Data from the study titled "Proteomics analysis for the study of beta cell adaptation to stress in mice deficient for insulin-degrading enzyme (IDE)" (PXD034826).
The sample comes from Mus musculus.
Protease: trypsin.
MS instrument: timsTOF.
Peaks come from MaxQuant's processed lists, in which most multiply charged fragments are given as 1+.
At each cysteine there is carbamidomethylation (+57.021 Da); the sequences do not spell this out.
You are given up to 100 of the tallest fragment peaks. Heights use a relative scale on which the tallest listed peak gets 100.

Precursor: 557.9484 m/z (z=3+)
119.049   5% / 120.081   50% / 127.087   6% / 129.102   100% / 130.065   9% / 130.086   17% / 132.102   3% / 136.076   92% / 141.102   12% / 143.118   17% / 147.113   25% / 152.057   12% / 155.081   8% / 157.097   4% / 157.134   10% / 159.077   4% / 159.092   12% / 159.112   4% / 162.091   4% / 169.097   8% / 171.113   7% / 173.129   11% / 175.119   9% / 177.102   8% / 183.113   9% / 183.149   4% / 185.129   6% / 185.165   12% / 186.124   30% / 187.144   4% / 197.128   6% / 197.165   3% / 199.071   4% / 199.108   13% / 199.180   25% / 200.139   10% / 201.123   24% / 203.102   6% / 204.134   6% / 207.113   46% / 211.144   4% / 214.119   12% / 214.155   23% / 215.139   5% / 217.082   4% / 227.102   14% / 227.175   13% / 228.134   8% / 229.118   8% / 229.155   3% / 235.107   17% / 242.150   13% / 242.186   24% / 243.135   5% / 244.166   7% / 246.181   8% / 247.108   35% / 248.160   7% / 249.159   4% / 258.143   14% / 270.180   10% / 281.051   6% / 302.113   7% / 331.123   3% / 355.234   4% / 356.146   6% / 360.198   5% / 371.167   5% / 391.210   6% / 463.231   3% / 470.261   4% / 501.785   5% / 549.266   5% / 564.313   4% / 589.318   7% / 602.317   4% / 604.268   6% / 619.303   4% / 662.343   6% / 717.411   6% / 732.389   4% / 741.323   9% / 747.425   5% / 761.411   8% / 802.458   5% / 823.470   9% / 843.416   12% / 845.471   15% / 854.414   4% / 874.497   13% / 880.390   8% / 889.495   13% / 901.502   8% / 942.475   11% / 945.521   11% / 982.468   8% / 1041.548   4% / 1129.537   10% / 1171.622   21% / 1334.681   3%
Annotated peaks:
175.12: y(1) +R
360.20: y(3) +AN
604.27: y(5) +ED
741.32: y(6) +H
371.17: y(6)(2+)
854.41: y(7) +L
463.23: y(8)(2+) +A
982.47: y(9) +G
1129.54: y(10) +F
242.19: b(2) +LK
120.08: F immonium
159.09: W immonium
Putative peptide: LKDWFGALHEDANR, probability 90%
PTMs: none
Error: +4.1 ppm
Explained intensity: 12%
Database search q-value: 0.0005
Protein match: Testican-1 (Spock1, Q62288)
Location: 213-226
Precursor neutral mass: 1670.823 Da